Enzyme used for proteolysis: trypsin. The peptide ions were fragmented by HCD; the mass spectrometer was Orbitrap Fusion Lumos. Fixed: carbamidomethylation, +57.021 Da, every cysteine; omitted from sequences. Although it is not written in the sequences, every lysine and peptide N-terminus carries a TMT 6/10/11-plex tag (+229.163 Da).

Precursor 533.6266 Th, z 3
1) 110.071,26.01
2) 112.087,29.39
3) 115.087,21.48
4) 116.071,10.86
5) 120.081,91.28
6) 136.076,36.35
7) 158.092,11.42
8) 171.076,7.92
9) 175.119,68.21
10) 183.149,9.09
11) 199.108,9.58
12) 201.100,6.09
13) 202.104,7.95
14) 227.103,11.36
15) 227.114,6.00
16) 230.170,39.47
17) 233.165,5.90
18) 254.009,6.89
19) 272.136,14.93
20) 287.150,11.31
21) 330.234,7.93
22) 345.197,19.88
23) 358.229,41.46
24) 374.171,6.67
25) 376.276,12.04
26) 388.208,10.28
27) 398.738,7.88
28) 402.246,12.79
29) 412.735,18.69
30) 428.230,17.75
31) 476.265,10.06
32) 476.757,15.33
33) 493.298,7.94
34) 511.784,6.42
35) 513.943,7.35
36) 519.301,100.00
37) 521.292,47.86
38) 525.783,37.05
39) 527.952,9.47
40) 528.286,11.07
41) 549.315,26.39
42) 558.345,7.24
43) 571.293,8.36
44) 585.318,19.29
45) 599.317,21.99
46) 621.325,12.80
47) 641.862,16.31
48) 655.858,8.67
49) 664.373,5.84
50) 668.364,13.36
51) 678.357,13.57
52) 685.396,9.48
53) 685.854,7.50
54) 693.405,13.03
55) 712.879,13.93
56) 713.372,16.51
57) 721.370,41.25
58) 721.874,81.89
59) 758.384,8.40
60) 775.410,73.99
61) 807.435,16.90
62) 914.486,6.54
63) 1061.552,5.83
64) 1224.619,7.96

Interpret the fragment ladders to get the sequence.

Charge 3+ and m/z 533.6266 put the neutral mass of the precursor at 1597.858 Da.

Start at 19.018 (water plus a proton) and follow the y series from the C-terminus:
y1 175.119: +156.101 = R
y3 402.246: +227.127 = a gap consistent with A + R, or L/I + N, or Q + V
y4 549.315: +147.069 = F
y5 678.357: +129.042 = E
y6 775.410: +97.053 = P
Interval from the last y ion to the full peptide (MH+): 823.46 = residues not identified by this step

With a proton (1.007) as the starting point, the b ladder from the N-terminus reads:
b1 358.229: +357.222 = Q with the terminal +229.16
b2 521.292: +163.063 = Y
b3 668.364: +147.072 = F

Given the precursor mass, the b ion at 668.364 and the y ion at 775.410 break bonds that are 156.10 apart: R

These singly charged ions give only part of the sequence: QYFRPEF[227.127 Da]R.

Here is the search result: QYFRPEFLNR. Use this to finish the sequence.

227.127 Da is LN, whose residues add up to 227.127.
Total: 1597.857 Da calculated, 1597.858 Da from the precursor.

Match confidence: firm
Ions assigned: 120.081 imm. F | 775.410 y6 | 175.119 y1 | 521.292 b2 | 358.229 b1 | 230.170 intact tag | 525.783 b6++ | 136.076 imm. Y | 112.087 imm. R-NH3 | 549.315 y4 | 599.317 b7++ | 412.735 b4++ | 807.435 b4-NH3 | 713.372 b9++ iso1 | 272.136 y2-NH3 | 712.879 b9++ | 678.357 y5 | 668.364 b3 | 621.325 y9++ | 402.246 y3 | 158.092 y1-NH3 | 227.103 PE internal | 528.286 p-NH3+++ iso1 | 388.208 y6++ | 199.108 PE-CO internal | 527.952 p-NH3+++ | 655.858 b8++ | 758.384 y6-NH3 | 1224.619 y9-NH3 | 493.298 a2 | 330.234 a1 | 374.171 PEF internal | 914.486 y7-NH3 | 1061.552 y8-NH3